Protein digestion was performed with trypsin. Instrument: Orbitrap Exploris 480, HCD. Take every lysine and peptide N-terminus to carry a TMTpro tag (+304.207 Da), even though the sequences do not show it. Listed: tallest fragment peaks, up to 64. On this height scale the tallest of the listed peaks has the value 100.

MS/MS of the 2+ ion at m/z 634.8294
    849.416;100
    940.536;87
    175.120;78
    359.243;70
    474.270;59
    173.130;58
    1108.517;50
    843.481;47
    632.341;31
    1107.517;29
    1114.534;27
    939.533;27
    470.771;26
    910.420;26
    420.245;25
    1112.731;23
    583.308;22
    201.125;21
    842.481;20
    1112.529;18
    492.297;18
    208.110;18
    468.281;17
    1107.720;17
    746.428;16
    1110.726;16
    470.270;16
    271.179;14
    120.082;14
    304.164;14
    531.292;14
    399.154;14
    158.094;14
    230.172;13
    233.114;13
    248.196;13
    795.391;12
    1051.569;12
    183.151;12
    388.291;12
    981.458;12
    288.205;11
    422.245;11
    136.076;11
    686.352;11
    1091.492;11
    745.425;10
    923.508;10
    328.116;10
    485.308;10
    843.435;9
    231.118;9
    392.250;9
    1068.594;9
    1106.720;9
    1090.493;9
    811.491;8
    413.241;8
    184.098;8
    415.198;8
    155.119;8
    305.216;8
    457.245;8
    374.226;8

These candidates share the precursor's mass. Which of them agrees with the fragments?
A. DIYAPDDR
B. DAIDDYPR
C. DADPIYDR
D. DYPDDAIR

D, DYPDDAIR. Match counts for b and y ions: 3 for A, 3 for B, 3 for C and 11 for D.

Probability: 99%
Peaks accounted for: 175.120 = y1 +R; 288.205 = y2 +I; 359.243 = y3 +A; 474.270 = y4 +D; 686.352 = y6 +PD; 849.416 = y7 +Y; 420.245 = b1 +D; 583.308 = b2 +Y; 795.391 = b4 +PD; 910.420 = b5 +D; 981.458 = b6 +A; 158.094 = y1-NH3; 271.179 = y2-NH3; 457.245 = y4-NH3; 392.250 = a1; 328.116 = internal PDD; 399.154 = internal PDDA; 136.076 = immonium Y; 305.216 = whole tag